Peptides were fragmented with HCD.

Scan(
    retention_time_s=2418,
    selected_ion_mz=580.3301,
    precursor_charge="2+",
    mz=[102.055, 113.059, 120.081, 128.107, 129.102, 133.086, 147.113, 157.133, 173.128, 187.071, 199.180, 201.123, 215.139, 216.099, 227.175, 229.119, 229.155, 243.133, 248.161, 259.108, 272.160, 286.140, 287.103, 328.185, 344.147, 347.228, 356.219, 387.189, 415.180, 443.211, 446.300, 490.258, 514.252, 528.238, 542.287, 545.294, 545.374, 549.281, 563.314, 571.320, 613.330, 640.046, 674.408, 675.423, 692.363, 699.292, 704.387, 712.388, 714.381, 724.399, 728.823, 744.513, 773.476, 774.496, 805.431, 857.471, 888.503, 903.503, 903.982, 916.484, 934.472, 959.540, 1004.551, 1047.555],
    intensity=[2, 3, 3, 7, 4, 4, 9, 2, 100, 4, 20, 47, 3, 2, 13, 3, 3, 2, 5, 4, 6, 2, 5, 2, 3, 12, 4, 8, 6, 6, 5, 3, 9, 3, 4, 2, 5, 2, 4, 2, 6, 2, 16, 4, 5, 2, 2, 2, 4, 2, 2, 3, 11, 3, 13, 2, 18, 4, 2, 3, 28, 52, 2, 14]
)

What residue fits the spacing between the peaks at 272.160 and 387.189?
The separation is 115.029, consistent with aspartate (D) at residue mass 115.027.

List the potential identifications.
SLADVEVVVTK
Confidence: 99%
Next best: none in contention

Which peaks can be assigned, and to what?
mz,ion
102.055,imm. E
129.102,y1-H2O
147.113,y1
173.128,a2
187.071,int AD
201.123,b2
229.119,int VE
248.161,y2
272.160,b3
286.140,int ADV
328.185,int VEV
344.147,int DVE
347.228,y3
387.189,b4
415.180,int ADVE
443.211,int DVEV
446.300,y4
674.408,y6
773.476,y7
888.503,y8
959.540,y9

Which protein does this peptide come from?
Lymphocyte antigen 75 (LY75, O60449), residues 401 to 411.

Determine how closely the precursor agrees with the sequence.
theoretical_mz=580.3321; error=-3.4 ppm.

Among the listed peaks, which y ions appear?
y1, y2, y3, y4, y6, y7, y8 and y9.

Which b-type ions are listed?
b2, b3 and b4.